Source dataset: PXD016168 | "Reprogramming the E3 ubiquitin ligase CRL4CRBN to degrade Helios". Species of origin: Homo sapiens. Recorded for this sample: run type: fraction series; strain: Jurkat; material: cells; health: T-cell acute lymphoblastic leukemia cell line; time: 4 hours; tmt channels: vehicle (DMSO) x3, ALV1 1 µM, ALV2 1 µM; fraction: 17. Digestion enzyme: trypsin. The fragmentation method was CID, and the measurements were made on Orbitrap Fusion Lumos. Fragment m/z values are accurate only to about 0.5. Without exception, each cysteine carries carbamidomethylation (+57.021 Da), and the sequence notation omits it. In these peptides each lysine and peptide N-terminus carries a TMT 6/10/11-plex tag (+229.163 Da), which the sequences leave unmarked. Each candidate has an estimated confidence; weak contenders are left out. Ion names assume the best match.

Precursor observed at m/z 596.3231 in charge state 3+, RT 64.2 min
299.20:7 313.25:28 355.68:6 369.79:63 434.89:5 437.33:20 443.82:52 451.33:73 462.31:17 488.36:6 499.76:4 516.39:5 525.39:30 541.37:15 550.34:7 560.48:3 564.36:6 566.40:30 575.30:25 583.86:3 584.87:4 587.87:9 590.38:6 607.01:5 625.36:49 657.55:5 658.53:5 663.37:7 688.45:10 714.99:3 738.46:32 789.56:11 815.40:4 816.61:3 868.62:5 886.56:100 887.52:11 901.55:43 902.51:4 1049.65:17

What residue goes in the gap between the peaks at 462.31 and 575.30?
Subtraction gives 112.99, which matches the residue mass of leucine or isoleucine (L/I) (113.08).

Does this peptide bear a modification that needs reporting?
No reportable modification.

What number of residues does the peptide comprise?
Peptide length = 13 residues.

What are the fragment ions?
462.31 is y4+ | 575.30 is y5+ +I | 688.45 is y6+ +I | 789.56 is y7+ +T | 886.56 is y8+ +P | 443.82 is y8++ | 1049.65 is y9+ +Y | 525.39 is y9++ | 714.99 is y12++ +EHI | 488.36 is b2+ +EE | 625.36 is b3+ +H | 313.25 is b3++ | 738.46 is b4+ +I | 369.79 is b4++ | 901.55 is b5+ +Y | 451.33 is b5++ | 499.76 is b6++ +P | 550.34 is b7++ +T | 607.01 is b8++ +I | 663.37 is b9++ +I | 868.62 is y8-H2O+ | 434.89 is y8-H2O++ | 516.39 is y9-H2O++ | 541.37 is b7-H2O++ | 887.52 is y8+ isotope | 902.51 is b5+ isotope

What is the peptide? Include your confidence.
1) EEHIYPTIIGTER (prob. 99%)

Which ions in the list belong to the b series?
b2, b3, b4, b5, b6, b7, b8 and b9.